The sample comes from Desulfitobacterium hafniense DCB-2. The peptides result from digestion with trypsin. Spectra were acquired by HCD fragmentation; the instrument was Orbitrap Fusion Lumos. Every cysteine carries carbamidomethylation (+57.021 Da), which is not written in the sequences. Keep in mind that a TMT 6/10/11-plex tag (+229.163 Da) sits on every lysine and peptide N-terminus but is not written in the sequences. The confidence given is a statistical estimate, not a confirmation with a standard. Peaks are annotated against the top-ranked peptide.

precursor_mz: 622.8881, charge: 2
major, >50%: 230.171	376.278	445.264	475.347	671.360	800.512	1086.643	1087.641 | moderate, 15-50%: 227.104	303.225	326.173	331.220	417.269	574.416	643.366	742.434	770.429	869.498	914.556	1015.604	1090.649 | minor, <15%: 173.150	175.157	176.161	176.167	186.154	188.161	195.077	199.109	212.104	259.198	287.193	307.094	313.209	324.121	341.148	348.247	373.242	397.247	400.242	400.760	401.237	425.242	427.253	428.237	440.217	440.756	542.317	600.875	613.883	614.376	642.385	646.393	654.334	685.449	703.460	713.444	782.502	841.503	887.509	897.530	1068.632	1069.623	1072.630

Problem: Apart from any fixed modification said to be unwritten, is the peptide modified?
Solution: None to report.

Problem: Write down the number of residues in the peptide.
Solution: 7 residues in total.

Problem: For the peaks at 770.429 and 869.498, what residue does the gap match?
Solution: That is a gap of 99.069, so it matches valine (V) (residue mass 99.068).

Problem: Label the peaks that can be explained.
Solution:
230.171 cleaved tag
800.512 y5
445.264 b2
376.278 y1
671.360 b4
475.347 y2
770.429 b5
331.220 b1
574.416 y3
914.556 y6
417.269 a2
303.225 a1
869.498 b6
742.434 a5
643.366 a4
227.104 internal PE
326.173 internal PEV
614.376 p-NH3++
703.460 y4
613.883 p-H2O++
427.253 b2-H2O
212.104 internal NP
341.148 internal NPE
440.217 internal NPEV
897.530 y6-NH3
542.317 b3
425.242 internal PEVV
199.109 internal PE-CO
841.503 a6
428.237 b2-NH3
685.449 y4-H2O
782.502 y5-H2O
654.334 b4-NH3
400.760 y5++

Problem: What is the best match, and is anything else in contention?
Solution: TNPEVVK (0.99)

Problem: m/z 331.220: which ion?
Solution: The ion b1 gives the peak at m/z 331.220; it corresponds to the first residue (T), charge 1+.